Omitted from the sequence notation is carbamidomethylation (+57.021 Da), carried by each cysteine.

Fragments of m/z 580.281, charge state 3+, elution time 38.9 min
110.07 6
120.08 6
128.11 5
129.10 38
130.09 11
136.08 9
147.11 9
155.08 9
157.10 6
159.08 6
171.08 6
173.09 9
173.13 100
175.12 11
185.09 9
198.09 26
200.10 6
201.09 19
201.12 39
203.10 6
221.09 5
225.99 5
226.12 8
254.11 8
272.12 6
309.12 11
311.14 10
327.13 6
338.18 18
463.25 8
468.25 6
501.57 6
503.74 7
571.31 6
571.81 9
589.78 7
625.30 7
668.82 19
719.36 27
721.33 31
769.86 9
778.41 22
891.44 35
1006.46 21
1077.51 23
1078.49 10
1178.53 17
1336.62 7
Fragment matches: 147.11 y1, 463.25 y3, 721.33 y5, 891.44 y7, 1006.46 y8, 503.74 y8^2+, 1077.51 y9, 1178.53 y10, 589.78 y10^2+, 625.30 y11^2+, 1336.62 y12, 668.82 y12^2+, 769.86 y14^2+, 201.12 b2, 129.10 y1-H2O, 130.09 y1-NH3, 173.13 a2, 155.08 int. AT-H2O, 159.08 int. SA, 173.09 int. AT, 185.09 int. TT-H2O, 203.10 int. TT
Match: SLTTSATADGIEECRK
Estimated confidence: high, 99%
Not ruled out: none
Molecular formula: C69H119N21O29S
Bond coverage: 10 of 15
Order not fixed by the main ion series: S1-L2, G10-I11, C14-R15

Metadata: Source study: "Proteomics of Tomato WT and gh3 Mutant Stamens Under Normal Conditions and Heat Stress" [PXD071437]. The sample under study is from Solanum lycopersicum. Sample details: strain: Micro-Tom; material: stamens from 10 mm floral buds. The digest was prepared with trypsin. MS/MS acquired on Q Exactive.